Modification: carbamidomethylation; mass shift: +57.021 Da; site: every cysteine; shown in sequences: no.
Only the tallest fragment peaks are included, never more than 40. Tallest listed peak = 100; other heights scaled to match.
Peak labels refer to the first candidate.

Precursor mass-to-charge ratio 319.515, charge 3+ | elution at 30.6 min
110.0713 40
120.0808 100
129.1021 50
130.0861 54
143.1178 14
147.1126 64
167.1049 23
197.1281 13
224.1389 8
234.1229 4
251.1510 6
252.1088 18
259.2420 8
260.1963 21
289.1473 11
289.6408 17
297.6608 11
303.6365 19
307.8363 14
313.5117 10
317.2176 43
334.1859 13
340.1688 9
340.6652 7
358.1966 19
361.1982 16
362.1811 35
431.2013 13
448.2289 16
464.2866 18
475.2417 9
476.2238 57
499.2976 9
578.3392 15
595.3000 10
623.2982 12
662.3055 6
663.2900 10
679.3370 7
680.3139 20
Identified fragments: 110.0713 H immonium; 120.0808 F immonium; 129.1021 y1-H2O; 130.0861 y1-NH3; 147.1126 y1; 224.1389 b2-H2O; 251.1510 internal LH; 252.1088 internal HN; 260.1963 y2; 313.5117 p-H2O(3+); 317.2176 y3; 340.1688 b6-H2O(2+); 358.1966 y6(2+); 361.1982 b3-H2O; 362.1811 b3-NH3; 464.2866 y4; 475.2417 b4-H2O; 476.2238 b4-NH3; 623.2982 b5-NH3; 680.3139 b6-NH3
Possible peptides:
1. QLHNFGIK (prob. 99%)
Modifications: none
Elemental formula: C44H69N13O11
Calculated mass: 955.5240 Da
Matched intensity: 72%
Backbone bonds with an ion: 5 of 7
Order not fixed by the main ion series: Q1-L2, H3-N4

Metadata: The sample comes from Homo sapiens. Protein digestion was performed with trypsin. Fragmentation by HCD.